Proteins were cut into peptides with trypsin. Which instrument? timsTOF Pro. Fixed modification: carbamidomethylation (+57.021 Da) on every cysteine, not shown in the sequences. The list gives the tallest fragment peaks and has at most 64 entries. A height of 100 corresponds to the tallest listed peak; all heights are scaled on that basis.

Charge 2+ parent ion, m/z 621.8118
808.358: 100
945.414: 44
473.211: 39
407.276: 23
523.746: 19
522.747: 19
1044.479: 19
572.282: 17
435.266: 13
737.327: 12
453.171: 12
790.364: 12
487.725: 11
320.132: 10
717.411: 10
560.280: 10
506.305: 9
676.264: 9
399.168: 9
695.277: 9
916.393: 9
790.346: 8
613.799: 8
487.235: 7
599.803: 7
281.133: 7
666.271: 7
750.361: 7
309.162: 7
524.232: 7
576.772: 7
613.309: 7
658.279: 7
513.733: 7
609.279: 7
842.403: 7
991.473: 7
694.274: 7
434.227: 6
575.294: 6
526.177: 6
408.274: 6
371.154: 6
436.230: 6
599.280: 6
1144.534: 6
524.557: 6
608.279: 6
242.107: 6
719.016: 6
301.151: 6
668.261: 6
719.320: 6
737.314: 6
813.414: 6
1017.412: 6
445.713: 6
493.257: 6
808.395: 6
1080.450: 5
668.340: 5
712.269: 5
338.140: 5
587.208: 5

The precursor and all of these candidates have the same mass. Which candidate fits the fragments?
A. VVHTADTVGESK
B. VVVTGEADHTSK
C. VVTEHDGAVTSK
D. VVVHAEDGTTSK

VVVHAEDGTTSK, listed as D.

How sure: 99%
Labelled peaks: 808.358 = y8+ | 945.414 = y9+ | 473.211 = y9++ | 522.747 = y10++ | 1044.479 = y10+ | 572.282 = y11++ | 435.266 = b4+ | 737.327 = y7+ | 453.171 = HAED internal | 790.364 = y8-H2O+ | 320.132 = HAE-H2O internal | 506.305 = b5+ | 750.361 = b7+ | 613.309 = precursor-NH3++ | 513.733 = y10-H2O++ | 991.473 = b10-H2O+ | 436.230 = y4+ | 608.279 = y6+ | 719.320 = y7-H2O+ | 445.713 = b9-H2O++ | 493.257 = y5+ | 338.140 = HAE internal